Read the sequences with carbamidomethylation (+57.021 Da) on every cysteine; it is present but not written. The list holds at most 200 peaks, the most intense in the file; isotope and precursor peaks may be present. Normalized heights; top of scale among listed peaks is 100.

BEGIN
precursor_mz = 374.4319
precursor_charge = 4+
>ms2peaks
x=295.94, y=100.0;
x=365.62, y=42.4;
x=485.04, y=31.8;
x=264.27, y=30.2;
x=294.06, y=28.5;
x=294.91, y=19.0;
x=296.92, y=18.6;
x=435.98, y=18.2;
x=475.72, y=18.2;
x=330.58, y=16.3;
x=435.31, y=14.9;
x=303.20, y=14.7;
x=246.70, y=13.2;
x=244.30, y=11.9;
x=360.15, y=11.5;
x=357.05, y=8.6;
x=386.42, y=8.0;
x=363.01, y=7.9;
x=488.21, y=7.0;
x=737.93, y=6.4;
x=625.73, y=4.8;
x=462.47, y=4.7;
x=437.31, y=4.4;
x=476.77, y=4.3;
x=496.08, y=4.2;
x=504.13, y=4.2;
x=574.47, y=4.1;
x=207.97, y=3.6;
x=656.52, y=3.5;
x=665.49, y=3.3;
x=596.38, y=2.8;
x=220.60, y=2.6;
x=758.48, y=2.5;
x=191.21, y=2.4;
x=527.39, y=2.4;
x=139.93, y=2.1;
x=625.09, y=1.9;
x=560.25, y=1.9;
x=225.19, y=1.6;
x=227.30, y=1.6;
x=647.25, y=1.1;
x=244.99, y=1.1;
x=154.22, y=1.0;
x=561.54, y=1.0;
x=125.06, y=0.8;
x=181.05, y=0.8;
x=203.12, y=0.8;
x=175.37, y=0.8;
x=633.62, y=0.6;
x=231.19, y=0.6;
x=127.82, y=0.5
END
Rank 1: RSEDHLTESHQR
Certainty: 0.99
PTMs: none
Formula: C59H95N23O23
Calculated mass: 1493.6971 Da
Intensity explained: 28%
Cleavages seen: 7 of 11
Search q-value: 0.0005
Measured neutral mass: 1493.698 Da
Explained peaks: y3++ at 220.60, b2+ at 244.30, y4++ at 264.27, y2+ at 303.20, y7++ at 435.98, b8-H2O++ at 475.72, b8++ at 485.04, b4+ at 488.21, y4+ at 527.39, y5+ at 656.52

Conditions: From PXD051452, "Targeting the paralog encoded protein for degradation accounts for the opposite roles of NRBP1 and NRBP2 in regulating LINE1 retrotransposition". Organism of origin: Homo sapiens. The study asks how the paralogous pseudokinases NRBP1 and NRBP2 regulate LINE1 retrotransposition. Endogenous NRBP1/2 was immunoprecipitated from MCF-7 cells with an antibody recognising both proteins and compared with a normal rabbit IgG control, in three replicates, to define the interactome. The sample: strain: MCF-7; material: cells; extract: immunoprecipitate, in-gel trypsin digest. The peptides result from digestion with trypsin. Expect fragment mass errors of up to 0.5 m/z.